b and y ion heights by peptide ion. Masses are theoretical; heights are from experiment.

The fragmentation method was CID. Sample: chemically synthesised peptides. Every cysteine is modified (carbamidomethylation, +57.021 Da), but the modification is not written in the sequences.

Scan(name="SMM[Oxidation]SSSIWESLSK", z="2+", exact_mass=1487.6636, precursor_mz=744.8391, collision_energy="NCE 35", data=[(219.080,1,"b2"),(234.145,5,"y2"),(347.229,6,"y3"),(366.115,7,"b3"),(434.261,31,"y4"),(453.147,9,"b4"),(540.179,9,"b5"),(563.304,23,"y5"),(627.211,34,"b6"),(635.803,100,"y11++"),(701.323,12,"y12++"),(749.383,6,"y6"),(862.467,20,"y7"),(926.375,8,"b8"),(949.499,48,"y8"),(1036.531,22,"y9"),(1055.417,16,"b9"),(1123.563,54,"y10"),(1142.449,5,"b10"),(1255.533,7,"b11"),(1270.598,20,"y11"),(1342.565,8,"b12")])

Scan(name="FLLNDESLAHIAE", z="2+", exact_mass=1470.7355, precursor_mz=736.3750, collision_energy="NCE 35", data=[(219.098,3,"y2"),(261.160,21,"b2"),(332.182,4,"y3"),(374.244,9,"b3"),(435.222,2,"y8++"),(469.241,24,"y4"),(488.287,6,"b4"),(540.278,25,"y5"),(549.757,7,"y10++"),(570.788,29,"b10++"),(603.314,16,"b5"),(606.299,82,"y11++"),(627.330,35,"b11++"),(653.362,31,"y6"),(662.841,100,"y12++"),(740.394,3,"y7"),(819.388,5,"b7"),(869.436,24,"y8"),(932.472,6,"b8"),(984.463,28,"y9"),(1003.509,9,"b9"),(1098.506,53,"y10"),(1140.568,17,"b10"),(1211.590,70,"y11"),(1253.652,17,"b11"),(1324.674,8,"y12")])

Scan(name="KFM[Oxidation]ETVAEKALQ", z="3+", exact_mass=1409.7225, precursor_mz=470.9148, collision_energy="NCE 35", data=[(147.076,12,"y1"),(260.160,3,"y2"),(276.171,1,"b2"),(276.628,1,"b4++"),(294.671,4,"y5++"),(327.152,14,"b5++"),(330.190,48,"y6++"),(331.198,22,"y3"),(376.686,40,"b6++"),(379.724,13,"y7++"),(412.205,30,"b7++"),(423.206,1,"b3"),(430.248,3,"y8++"),(459.293,55,"y4"),(540.773,10,"b9++"),(552.249,9,"b4"),(568.287,10,"y10++"),(576.292,13,"b10++"),(588.335,39,"y5"),(632.834,100,"b11++"),(641.821,13,"y11++"),(653.296,26,"b5"),(659.372,92,"y6"),(752.365,42,"b6"),(758.441,6,"y7"),(823.402,4,"b7"),(952.444,4,"b8")])

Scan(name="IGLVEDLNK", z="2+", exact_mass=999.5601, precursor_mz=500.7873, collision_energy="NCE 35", data=[(171.113,10,"b2"),(261.156,6,"y2"),(284.197,34,"b3"),(374.240,8,"y3"),(383.265,19,"b4"),(415.735,31,"y7++"),(444.245,2,"y8++"),(489.267,17,"y4"),(512.308,5,"b5"),(618.309,100,"y5"),(627.335,7,"b6"),(717.378,87,"y6"),(740.419,12,"b7"),(830.462,37,"y7"),(854.462,3,"b8"),(887.483,47,"y8")])

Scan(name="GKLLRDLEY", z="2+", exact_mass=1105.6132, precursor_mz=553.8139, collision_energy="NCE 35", data=[(182.081,9,"y1"),(186.124,10,"b2"),(299.208,6,"b3"),(311.124,3,"y2"),(342.214,2,"b6++"),(398.756,4,"b7++"),(412.292,4,"b4"),(424.208,3,"y3"),(463.277,100,"b8++"),(539.235,1,"y4"),(568.393,7,"b5"),(683.420,17,"b6"),(695.336,12,"y5"),(796.504,24,"b7"),(808.420,23,"y6"),(921.504,38,"y7"),(925.547,22,"b8")])

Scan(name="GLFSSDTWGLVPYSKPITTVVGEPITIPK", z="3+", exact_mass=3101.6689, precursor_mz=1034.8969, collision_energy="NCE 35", data=[(357.250,2,"y3"),(399.242,1,"y7++"),(458.297,2,"y4"),(477.287,2,"y9++"),(571.381,2,"y5"),(607.272,1,"b6"),(627.869,3,"y12++"),(668.434,8,"y6"),(684.411,2,"y13++"),(708.320,3,"b7"),(732.937,3,"y14++"),(796.985,4,"y15++"),(797.477,9,"y7"),(840.501,5,"y16++"),(854.498,24,"y8"),(868.438,2,"b16++"),(894.399,11,"b8"),(922.032,4,"y17++"),(924.980,4,"b17++"),(951.421,8,"b9"),(953.567,41,"y9"),(970.559,100,"y18++"),(975.504,5,"b18++"),(1020.093,19,"y19++"),(1026.028,4,"b19++"),(1052.635,6,"y10"),(1064.505,5,"b10"),(1075.562,5,"b20++"),(1076.635,12,"y20++"),(1105.146,23,"y21++"),(1125.096,9,"b21++"),(1153.683,10,"y11"),(1163.573,23,"b11"),(1198.185,16,"y22++"),(1218.128,4,"b23++"),(1248.709,7,"y23++"),(1254.730,9,"y12"),(1260.626,3,"b12"),(1266.655,4,"b24++"),(1306.223,7,"y24++"),(1323.197,3,"b25++"),(1349.739,13,"y25++"),(1367.814,3,"y13"),(1373.721,3,"b26++"),(1393.255,5,"y26++"),(1423.689,4,"b13"),(1430.263,9,"b27++"),(1464.867,7,"y14"),(1466.789,4,"y27++"),(1478.789,4,"b28++"),(1638.816,2,"b15")])

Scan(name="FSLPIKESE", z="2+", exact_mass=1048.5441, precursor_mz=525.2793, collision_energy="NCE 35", data=[(235.108,11,"b2"),(348.192,5,"b3"),(351.687,5,"y6++"),(408.229,25,"y7++"),(445.245,2,"b4"),(451.745,3,"y8++"),(492.230,4,"y4"),(558.329,2,"b5"),(605.314,2,"y5"),(686.424,1,"b6"),(702.367,100,"y6"),(815.466,21,"b7"),(902.483,10,"y8")])

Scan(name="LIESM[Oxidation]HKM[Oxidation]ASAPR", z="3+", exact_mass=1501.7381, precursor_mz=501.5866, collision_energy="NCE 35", data=[(227.175,9,"b2"),(388.708,4,"y7++"),(430.241,2,"y4"),(443.250,1,"b4"),(457.237,2,"y8++"),(530.755,2,"y9++"),(574.271,17,"y10++"),(638.792,100,"y11++"),(648.313,3,"y6"),(695.334,9,"y12++"),(727.344,2,"b6")])

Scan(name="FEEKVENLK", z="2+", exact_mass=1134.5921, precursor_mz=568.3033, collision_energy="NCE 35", data=[(260.197,8,"y2"),(277.118,49,"b2"),(365.727,5,"y6++"),(374.240,22,"y3"),(406.161,20,"b3"),(430.248,57,"y7++"),(438.709,2,"b7++"),(495.251,18,"b8++"),(503.282,48,"y4"),(534.256,11,"b4"),(602.351,78,"y5"),(633.324,22,"b5"),(730.446,57,"y6"),(762.367,13,"b6"),(859.488,100,"y7"),(876.410,11,"b7"),(988.531,8,"y8"),(989.494,23,"b8")])